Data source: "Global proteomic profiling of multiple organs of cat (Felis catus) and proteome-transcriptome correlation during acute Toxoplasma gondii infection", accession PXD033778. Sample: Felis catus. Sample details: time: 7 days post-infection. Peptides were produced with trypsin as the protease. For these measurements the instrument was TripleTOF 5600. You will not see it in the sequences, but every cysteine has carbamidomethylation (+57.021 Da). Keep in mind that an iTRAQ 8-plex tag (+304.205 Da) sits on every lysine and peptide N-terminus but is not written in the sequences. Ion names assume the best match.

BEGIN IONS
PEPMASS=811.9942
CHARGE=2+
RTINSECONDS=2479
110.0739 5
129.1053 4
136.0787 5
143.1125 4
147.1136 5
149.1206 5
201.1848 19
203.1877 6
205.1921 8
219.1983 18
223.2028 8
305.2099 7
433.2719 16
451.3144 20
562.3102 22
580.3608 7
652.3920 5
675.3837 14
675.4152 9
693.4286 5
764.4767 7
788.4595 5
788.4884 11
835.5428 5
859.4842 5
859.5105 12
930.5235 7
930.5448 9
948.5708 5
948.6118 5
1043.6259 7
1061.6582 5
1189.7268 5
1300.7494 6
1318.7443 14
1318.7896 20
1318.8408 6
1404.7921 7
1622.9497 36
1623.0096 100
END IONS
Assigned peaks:
* 451.3144 = y1
* 580.3608 = y2
* 693.4286 = y3
* 764.4767 = y4
* 948.6118 = y6
* 433.2719 = b1
* 562.3102 = b2
* 675.3837 = b3
* 788.4884 = b4
* 859.5105 = b5
* 930.5448 = b6
* 1043.6259 = b7
* 305.2099 = intact tag
Possible peptides:
1. QEILAALEK [secure]
Modified residues: only the fixed ones | Elemental formula: C59[13C]14H127N17[15N]2O21 | Calculated mass: 1621.9864 Da | Error: -7.7 ppm | Matched intensity: 30% | Bond coverage: 8 of 8 | From protein: Prosaposin (PSAP, A0ABI7YHN0) | Residues: 477-485 | Observed mass: 1621.974 Da